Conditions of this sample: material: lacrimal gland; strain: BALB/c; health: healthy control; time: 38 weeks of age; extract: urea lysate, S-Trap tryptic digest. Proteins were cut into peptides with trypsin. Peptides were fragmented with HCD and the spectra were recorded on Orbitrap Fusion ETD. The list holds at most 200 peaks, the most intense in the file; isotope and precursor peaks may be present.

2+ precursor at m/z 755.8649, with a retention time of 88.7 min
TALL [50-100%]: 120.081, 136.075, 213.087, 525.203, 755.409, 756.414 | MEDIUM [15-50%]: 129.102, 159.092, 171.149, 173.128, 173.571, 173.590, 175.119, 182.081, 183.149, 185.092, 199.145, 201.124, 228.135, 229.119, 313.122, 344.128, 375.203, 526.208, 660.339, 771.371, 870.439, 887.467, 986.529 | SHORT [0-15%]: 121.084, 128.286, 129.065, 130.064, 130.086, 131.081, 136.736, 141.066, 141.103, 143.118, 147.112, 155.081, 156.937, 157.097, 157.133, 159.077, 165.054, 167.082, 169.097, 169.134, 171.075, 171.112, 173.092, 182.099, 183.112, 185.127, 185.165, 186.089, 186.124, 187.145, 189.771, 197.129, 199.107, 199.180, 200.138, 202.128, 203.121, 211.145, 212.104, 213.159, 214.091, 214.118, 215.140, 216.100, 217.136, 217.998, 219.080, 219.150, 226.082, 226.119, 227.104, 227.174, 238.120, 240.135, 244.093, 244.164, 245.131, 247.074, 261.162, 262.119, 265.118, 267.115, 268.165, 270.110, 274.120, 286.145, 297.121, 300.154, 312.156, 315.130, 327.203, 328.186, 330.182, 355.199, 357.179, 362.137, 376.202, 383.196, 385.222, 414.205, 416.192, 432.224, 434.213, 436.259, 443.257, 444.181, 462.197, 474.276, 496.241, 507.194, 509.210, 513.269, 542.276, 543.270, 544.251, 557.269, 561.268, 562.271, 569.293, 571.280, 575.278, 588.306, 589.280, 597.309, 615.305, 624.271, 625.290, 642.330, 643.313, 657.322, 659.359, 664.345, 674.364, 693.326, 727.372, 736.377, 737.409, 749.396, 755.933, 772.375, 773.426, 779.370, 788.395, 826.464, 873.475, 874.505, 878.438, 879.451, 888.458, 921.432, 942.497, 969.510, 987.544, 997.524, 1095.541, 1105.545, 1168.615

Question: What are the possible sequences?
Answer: VVEANFLNVPDMY
Posterior probability: 0.99
Also possible: nothing close

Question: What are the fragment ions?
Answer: y4 at 525.203 | imm F at 120.081 | imm Y at 136.075 | internal PDM at 344.128 | b9 at 986.529 | b6 at 660.339 | y2 at 313.122 | b8 at 887.467 | y1 at 182.081 | b2 at 199.145 | a2 at 171.149 | y4 isotope at 526.208 | b8-17 at 870.439 | internal NFL at 375.203 | b6-18 at 642.330 | internal LNV at 327.203 | internal EAN at 315.130 | b6-17 at 643.313 | internal EAN-18 at 297.121 | b3 at 328.186 | b9-17 at 969.510 | b5 at 513.269 | y4-18 at 507.194 | internal VPD at 312.156 | b7 at 773.426 | internal EANF at 462.197 | imm F isotope at 121.084 | internal FLNV at 474.276 | y5 at 624.271 | b5-17 at 496.241 | internal VEA at 300.154

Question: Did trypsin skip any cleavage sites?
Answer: No missed cleavages.

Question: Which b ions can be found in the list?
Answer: b2, b3, b5, b6, b7, b8 and b9.

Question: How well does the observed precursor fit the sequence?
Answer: The m/z calculates to 755.8660, so the error is -1.4 ppm.

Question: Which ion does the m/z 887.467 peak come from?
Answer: m/z 887.467 is assigned as b8, that is, the first 8 residues (VVEANFLN), charge 1+.